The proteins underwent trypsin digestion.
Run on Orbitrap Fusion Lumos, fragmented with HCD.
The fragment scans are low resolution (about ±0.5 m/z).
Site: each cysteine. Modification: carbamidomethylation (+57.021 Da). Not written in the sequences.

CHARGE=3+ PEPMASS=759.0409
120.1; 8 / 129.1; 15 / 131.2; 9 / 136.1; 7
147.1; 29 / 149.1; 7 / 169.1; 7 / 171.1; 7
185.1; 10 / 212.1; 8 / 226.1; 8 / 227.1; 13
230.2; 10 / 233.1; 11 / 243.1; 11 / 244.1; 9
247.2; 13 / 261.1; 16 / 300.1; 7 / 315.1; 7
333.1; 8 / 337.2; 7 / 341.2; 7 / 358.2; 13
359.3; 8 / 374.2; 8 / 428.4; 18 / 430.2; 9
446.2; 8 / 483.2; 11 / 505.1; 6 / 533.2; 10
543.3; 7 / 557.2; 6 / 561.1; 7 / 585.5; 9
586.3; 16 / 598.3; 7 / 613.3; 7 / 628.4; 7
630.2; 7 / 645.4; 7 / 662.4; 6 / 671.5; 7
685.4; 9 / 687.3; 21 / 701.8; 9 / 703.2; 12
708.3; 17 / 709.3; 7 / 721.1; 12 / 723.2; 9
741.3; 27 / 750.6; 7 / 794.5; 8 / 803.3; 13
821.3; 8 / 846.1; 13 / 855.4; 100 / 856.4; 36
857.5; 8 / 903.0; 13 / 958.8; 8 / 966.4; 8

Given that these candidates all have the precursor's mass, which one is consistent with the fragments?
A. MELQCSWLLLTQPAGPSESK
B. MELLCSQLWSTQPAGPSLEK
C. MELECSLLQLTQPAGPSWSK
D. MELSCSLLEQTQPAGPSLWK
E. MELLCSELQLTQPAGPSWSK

D.

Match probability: 99%
Assignments: 129.1 y1-H2O; 131.2 b2²⁺; 147.1 y1; 233.1 a2; 243.1 b2-H2O; 261.1 b2; 315.1 y2-H2O; 333.1 y2; 374.2 b3; 428.4 y8²⁺; 446.2 y3; 533.2 y4; 613.3 y5-NH3; 630.2 y5; 662.4 y12-H2O²⁺; 671.5 y12²⁺; 687.3 y6; 701.8 b12-H2O²⁺; 708.3 b6; 709.3 b6 isotope; 803.3 b7-H2O; 821.3 b7; 855.4 y8; 856.4 y8 isotope; 966.4 y9-NH3